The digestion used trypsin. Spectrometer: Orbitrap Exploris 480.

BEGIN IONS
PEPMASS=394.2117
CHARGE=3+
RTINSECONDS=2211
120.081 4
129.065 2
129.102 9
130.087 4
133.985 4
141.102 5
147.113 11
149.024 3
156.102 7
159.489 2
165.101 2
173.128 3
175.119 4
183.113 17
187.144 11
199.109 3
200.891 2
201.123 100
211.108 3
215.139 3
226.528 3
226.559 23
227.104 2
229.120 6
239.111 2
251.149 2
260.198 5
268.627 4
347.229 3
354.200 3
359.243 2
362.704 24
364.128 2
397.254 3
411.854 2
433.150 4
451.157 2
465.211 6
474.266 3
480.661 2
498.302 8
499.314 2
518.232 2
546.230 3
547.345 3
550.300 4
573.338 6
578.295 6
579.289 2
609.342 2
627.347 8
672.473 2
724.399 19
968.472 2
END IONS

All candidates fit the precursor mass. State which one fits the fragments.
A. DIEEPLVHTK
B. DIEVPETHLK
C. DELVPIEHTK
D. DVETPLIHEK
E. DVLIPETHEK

B, which is DIEVPETHLK. Compare the matched b and y ions: 2 for A, 8 for B, 4 for C, 1 for D and 1 for E.

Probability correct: 99%
Peak annotations: [(129.102, "y_1-H2O+"), (130.087, "y_1-NH3+"), (147.113, "y_1+"), (199.109, "internal PE-CO"), (201.123, "a_2+"), (211.108, "b_2-H2O+"), (227.104, "internal PE"), (229.120, "b_2+"), (251.149, "internal HL"), (260.198, "y_2+"), (362.704, "y_6++"), (397.254, "y_3+"), (465.211, "internal PETH"), (498.302, "y_4+"), (578.295, "internal PETHL"), (609.342, "y_5-H2O+"), (627.347, "y_5+"), (724.399, "y_6+")]